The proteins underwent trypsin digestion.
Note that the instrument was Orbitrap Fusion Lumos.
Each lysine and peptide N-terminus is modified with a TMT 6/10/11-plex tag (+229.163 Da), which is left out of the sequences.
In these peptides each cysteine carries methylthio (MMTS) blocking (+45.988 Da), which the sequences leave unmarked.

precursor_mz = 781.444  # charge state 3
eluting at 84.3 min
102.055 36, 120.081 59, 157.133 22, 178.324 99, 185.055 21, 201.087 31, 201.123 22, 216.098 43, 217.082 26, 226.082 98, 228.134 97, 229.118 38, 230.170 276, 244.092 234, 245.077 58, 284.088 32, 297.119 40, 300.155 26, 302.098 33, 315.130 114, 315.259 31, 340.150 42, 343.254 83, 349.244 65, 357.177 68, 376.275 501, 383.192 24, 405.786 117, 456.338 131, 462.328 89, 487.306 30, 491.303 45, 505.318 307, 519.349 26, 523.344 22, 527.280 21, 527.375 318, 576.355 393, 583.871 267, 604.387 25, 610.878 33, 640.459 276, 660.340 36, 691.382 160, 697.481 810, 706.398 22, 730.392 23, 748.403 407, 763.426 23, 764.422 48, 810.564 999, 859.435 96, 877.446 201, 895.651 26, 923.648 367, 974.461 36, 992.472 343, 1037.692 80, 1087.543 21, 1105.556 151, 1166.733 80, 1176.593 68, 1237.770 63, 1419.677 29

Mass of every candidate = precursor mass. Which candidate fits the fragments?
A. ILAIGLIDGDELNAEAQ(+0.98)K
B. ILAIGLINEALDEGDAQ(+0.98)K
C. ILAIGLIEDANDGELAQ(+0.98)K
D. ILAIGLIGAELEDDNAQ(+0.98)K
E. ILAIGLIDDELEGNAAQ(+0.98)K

B.

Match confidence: near certain
Ion assignments:
ion	m/z
immonium E	102.055
int. EA	201.087
int. LD-CO	201.123
int. NE-CO	216.098
int. DE-CO	217.082
int. NE-H2O	226.082
int. IN	228.134
int. LD	229.118
whole tag	230.170
int. NE	244.092
int. DE	245.077
int. DEG-H2O	284.088
int. NEA-H2O	297.119
int. ALD	300.155
int. DEG	302.098
int. NEA	315.130
a1+	315.259
b1+	343.254
int. INE	357.177
y1+	376.275
b2+	456.338
y2-H2O+	487.306
y2+	505.318
b3+	527.375
y3+	576.355
b4+	640.459
y4+	691.382
b5+	697.481
y5-H2O+	730.392
y5+	748.403
b6+	810.564
y6-H2O+	859.435
y6+	877.446
a7+	895.651
b7+	923.648
y7-H2O+	974.461
y7+	992.472
b8+	1037.692
y8-H2O+	1087.543
y8+	1105.556
b9+	1166.733
y9+	1176.593
b10+	1237.770
y11+	1419.677